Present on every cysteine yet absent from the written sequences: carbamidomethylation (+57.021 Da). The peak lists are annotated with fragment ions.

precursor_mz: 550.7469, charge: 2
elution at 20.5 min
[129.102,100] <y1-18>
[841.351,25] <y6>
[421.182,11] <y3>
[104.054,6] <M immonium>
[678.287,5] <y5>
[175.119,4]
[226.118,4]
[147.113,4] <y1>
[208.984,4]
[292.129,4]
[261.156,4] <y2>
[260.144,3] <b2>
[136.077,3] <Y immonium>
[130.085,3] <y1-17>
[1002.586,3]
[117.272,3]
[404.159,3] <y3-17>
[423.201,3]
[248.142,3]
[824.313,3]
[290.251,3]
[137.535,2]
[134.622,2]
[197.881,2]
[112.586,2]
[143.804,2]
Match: MKYQECNK, probability 0.99
Modified residues: only the fixed ones; Elemental formula: C45H73N13O15S2; Calculated monoisotopic mass: 1099.4791 Da; Explained intensity: 79%; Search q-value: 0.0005; Precursor neutral mass: 1099.479 Da

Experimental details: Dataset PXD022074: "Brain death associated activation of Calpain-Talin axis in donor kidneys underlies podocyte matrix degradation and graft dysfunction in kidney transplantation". The sample material stems from Homo sapiens. The sample: run type: fraction series; material: kidney cortex biopsy, pooled; fraction: gel slice 12. Digestion: trypsin. MS/MS acquired on Q Exactive HF.